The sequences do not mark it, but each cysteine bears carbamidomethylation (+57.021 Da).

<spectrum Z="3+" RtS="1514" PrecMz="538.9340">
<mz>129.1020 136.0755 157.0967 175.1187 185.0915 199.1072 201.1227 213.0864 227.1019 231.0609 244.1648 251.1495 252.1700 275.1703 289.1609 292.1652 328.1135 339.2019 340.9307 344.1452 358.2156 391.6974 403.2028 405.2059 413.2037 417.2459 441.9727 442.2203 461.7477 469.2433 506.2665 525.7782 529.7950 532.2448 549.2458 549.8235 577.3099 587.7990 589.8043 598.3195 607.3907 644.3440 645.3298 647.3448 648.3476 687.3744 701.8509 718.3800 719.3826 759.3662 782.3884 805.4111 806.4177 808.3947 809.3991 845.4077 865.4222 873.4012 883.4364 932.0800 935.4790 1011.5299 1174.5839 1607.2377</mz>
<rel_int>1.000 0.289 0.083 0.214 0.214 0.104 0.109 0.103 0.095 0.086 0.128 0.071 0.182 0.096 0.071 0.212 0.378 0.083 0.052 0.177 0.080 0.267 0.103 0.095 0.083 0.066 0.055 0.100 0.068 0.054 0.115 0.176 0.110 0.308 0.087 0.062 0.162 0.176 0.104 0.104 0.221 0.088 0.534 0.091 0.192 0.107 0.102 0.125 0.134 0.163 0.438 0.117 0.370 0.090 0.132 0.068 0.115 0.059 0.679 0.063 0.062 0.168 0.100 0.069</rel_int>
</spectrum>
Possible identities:
1. PDDIYKTHLENNR (prob. 99%)
Chemical formula: C69H107N21O24
Theoretical neutral mass: 1613.7798 Da
Intensity explained: 51%
Backbone bonds with an ion: 12 of 12
Residues whose order the peaks leave open: none
Matched peaks: {"y7": 883.4364, "y5": 645.3298, "y6": 782.3884, "b3": 328.1135, "y4": 532.2448, "imm(Y)": 136.0755, "y6++": 391.6974, "a2": 185.0915, "y1": 175.1187, "int(YK)": 292.1652, "int(DDI)": 344.1452, "y9++": 587.7990, "y8": 1011.5299, "y12++": 759.3662, "y8++": 506.2665, "y7-H2O": 865.4222, "y3": 403.2028, "b2": 213.0864, "y11++": 701.8509, "y7++": 442.2203, "y9": 1174.5839, "y10++": 644.3440, "int(DD)": 231.0609, "y2": 289.1609, "int(HL)": 251.1495}

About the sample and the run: Taxon: Homo sapiens. Experimental condition: clinical group: histologically normal; time: fetal; material: testis; extract: basic reversed-phase peptide fractionation; method: basic reversed-phase fractionation, LTQ Orbitrap Elite; fraction: 23. The experiment used HCD for fragmentation.